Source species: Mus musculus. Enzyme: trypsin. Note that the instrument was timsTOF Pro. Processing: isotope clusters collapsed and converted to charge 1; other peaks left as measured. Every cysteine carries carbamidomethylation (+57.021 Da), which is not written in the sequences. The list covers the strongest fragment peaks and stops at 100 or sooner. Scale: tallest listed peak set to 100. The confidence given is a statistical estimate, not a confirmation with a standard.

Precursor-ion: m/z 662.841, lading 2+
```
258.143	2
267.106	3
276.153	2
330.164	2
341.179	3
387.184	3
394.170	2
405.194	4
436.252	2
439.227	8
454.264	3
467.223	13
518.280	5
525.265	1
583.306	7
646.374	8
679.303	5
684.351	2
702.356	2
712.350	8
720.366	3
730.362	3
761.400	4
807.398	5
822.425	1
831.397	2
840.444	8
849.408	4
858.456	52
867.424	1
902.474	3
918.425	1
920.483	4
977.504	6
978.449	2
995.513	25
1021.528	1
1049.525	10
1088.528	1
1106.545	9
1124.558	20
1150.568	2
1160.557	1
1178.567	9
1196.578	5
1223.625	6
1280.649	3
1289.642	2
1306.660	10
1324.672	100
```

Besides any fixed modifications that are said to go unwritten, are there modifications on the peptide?
No, nothing to report.

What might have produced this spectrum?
{"TVEHPDKLEEK": "secure"}

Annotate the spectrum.
1324.672 → parent
858.456 → y7
995.513 → y8
1124.558 → y9
467.223 → b4
1049.525 → b9
1178.567 → b10
1106.545 → y9-18
712.350 → PDKLEE internal
646.374 → y5
439.227 → a4
840.444 → y7-18
583.306 → PDKLE internal
977.504 → y8-18
1223.625 → y10
679.303 → b6
807.398 → b7
518.280 → y4
761.400 → y6
920.483 → b8
405.194 → y3
902.474 → b8-18
387.184 → y3-18
267.106 → EH internal
454.264 → PDKL internal
341.179 → PDK internal
276.153 → y2
258.143 → y2-18
1150.568 → a10
330.164 → b3
1021.528 → a9
525.265 → b9^2+
1160.557 → b10-18

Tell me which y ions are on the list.
y2, y3, y4, y5, y6, y7, y8, y9 and y10.

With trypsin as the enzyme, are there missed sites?
1, after K7.

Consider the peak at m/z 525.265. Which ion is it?
Peak m/z 525.265 -> b9^2+: the first 9 residues (TVEHPDKLE), charge 2+.

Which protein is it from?
Maltose/maltodextrin-binding periplasmic protein (malE, P0AEX9, Escherichia coli), residues 62 to 72.